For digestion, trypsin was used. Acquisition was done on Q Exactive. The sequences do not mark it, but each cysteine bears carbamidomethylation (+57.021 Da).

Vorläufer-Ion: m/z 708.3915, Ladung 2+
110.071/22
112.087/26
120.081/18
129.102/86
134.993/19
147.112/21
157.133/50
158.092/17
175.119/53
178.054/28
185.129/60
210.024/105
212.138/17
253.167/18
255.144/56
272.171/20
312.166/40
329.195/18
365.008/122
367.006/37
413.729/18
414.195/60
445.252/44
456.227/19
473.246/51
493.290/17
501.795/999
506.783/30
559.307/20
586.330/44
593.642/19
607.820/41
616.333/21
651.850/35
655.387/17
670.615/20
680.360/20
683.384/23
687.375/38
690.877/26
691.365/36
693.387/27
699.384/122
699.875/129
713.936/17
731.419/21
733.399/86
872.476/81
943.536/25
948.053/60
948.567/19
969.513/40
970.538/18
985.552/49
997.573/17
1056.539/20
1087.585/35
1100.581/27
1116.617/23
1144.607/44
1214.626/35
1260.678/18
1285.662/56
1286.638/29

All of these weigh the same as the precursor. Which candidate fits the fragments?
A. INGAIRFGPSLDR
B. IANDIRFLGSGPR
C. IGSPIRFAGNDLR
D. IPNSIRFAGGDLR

The answer is B, IANDIRFLGSGPR. b and y ions with a match: 2 for A, 17 for B, 2 for C and 2 for D.

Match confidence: 0.99
Ion assignments: 175.119 y1; 272.171 y2; 329.195 y3; 473.246 y5; 586.330 y6; 733.399 y7; 445.252 y8^2+; 501.795 y9^2+; 559.307 y10^2+; 616.333 y11^2+; 651.850 y12^2+; 185.129 b2; 414.195 b4; 683.384 b6; 943.536 b8; 1087.585 b10; 1144.607 b11; 158.092 y1-NH3; 255.144 y2-NH3; 312.166 y3-NH3; 872.476 y8-NH3; 985.552 y9-NH3; 1100.581 y10-NH3; 1214.626 y11-NH3; 607.820 y11-NH3^2+; 1285.662 y12-NH3; 157.133 a2; 655.387 a6; 1116.617 a11; 699.384 parent-H2O^2+; 699.875 parent-NH3^2+; 112.087 R-NH3 immonium; 120.081 F immonium